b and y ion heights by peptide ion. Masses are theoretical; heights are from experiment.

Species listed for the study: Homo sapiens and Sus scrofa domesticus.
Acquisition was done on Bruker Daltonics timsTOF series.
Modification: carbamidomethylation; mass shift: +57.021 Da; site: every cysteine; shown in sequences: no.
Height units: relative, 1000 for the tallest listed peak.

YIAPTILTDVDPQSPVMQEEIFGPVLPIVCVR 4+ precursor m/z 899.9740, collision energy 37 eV
(743.423) 1000 y6
(526.818) 964 y9(2+)
(1202.630) 917 b11
(434.218) 881 y3
(1052.629) 845 y9
(546.292) 774 b5
(646.370) 690 y5
(533.286) 619 y4
(772.460) 571 b7
(1198.129) 571 y21(2+)
(659.376) 488 b6
(1087.603) 464 b10
(445.245) 452 b4
(856.507) 417 y7
(1109.650) 381 y10
(1256.718) 357 y11
(955.576) 167 y8

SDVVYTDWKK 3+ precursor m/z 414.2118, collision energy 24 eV
(840.425) 1000 y6
(420.716) 506 y6(2+)
(302.135) 500 b3
(470.250) 470 y7(2+)
(677.362) 405 y5
(576.314) 381 y4
(461.287) 345 y3
(577.298) 345 y9(2+)
(939.493) 244 y7
(401.203) 125 b4

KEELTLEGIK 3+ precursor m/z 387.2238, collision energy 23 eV
(387.242) 1000 y7(2+)
(317.218) 989 y3
(714.403) 946 b6
(500.271) 815 b4
(559.345) 804 y5
(446.261) 793 y4
(301.163) 707 b5(2+)
(660.393) 674 y6
(387.187) 576 b3
(507.279) 457 b9(2+)
(601.319) 315 b5

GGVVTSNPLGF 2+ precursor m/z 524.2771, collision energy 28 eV
(615.310) 1000 b7
(433.245) 922 y4
(214.119) 736 b3
(336.192) 713 y3
(414.235) 674 b5
(825.446) 612 b9
(313.187) 527 b4
(501.267) 527 b6
(712.362) 520 b8
(834.436) 520 y8
(223.108) 512 y2
(735.367) 473 y7
(882.468) 450 b10
(547.287) 372 y5
(634.320) 217 y6